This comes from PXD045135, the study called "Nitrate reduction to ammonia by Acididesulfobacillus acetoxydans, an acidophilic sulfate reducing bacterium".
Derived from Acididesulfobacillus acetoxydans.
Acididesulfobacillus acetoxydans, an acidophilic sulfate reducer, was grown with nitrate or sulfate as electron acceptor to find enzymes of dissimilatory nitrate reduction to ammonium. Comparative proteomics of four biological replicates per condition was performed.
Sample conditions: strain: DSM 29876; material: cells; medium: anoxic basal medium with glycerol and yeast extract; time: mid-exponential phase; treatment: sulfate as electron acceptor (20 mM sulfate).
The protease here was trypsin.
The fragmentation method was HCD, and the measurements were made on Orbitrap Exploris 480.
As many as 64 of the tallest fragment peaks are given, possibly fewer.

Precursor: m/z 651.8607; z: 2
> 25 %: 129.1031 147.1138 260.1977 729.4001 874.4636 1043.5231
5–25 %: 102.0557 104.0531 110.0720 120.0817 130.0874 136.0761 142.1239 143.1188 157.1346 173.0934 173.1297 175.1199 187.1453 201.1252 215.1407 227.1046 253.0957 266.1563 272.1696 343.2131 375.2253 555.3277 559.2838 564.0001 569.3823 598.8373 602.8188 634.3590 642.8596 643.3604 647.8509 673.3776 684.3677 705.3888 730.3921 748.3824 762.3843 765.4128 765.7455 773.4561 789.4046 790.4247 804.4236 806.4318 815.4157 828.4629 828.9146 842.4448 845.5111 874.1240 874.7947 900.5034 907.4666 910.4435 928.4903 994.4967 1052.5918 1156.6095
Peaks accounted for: 147.11 is y1 +K, 260.20 is y2 +L, 375.23 is y3 +D, 555.33 is b5, 684.37 is b6 +E, 815.42 is b7 +M, 928.49 is b8 +L, 1043.52 is b9 +D, 1156.61 is b10 +L, 129.10 is y1-H2O, 130.09 is y1-NH3, 730.39 is y6-H2O, 900.50 is a8, 642.86 is prec-H2O 2+, 102.06 is imm(E), 104.05 is imm(M), 643.36 is prec-H2O 2+ M+1
Suggested sequence: GRELVEMLDLK
Reliability: 99%
Competing matches: none close
Formula: C56H99N15O18S
Monoisotopic mass: 1301.7013 Da
Precursor error: +4.2 ppm
Backbone bonds with an ion: 6 of 10